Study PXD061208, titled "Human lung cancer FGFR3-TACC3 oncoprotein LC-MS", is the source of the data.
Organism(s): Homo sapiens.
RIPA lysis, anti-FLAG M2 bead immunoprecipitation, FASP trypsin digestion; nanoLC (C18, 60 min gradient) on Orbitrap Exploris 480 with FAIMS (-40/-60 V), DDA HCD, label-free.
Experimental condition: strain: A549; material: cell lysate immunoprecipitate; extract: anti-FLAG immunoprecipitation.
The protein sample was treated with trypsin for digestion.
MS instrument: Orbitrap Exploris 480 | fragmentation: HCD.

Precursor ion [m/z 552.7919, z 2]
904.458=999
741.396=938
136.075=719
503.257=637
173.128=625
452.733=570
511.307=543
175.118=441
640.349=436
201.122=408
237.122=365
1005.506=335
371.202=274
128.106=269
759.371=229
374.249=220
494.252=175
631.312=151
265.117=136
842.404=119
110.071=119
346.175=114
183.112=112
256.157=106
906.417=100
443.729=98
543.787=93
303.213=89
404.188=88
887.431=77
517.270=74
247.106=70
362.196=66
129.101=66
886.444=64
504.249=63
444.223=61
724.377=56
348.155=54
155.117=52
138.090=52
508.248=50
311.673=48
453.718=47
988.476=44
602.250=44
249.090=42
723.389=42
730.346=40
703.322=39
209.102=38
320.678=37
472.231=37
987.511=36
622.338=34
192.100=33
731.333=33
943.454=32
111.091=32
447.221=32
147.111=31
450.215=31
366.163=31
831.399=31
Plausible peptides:
#1 VTYTEHAKR (99%)
Molecular formula: C48H77N15O15; Backbone bonds with an ion: 8 of 8; Source protein: Histone H4 (H4C1, P62805); Taxon: Homo sapiens; Measured neutral mass: 1103.569 Da; Stretches of unproven order: none
Ions assigned: 904.458: y7; 741.396: y6; 136.075: imm Y; 503.257: y8^2; 173.128: a2; 452.733: y7^2; 511.307: y4; 175.118: y1; 640.349: y5; 201.122: b2; 237.122: internal TY-CO; 1005.506: y8; 371.202: y6^2; 374.249: y3; 494.252: y8-H2O^2; 265.117: internal TY; 110.071: imm H; 346.175: b3-H2O; 183.112: b2-H2O; 256.157: y4^2; 443.729: y7-H2O^2; 543.787: p-H2O^2; 303.213: y2; 887.431: y7-NH3; 247.106: internal TY-H2O; 362.196: y6-H2O^2; 886.444: y7-H2O; 444.223: y7-NH3^2; 724.377: y6-NH3; 348.155: internal TYT-H2O; 311.673: y5-H2O^2; 988.476: y8-NH3; 723.389: y6-H2O; 209.102: internal HA; 320.678: y5^2; 622.338: y5-H2O; 731.333: b6; 447.221: b4-H2O; 366.163: internal TYT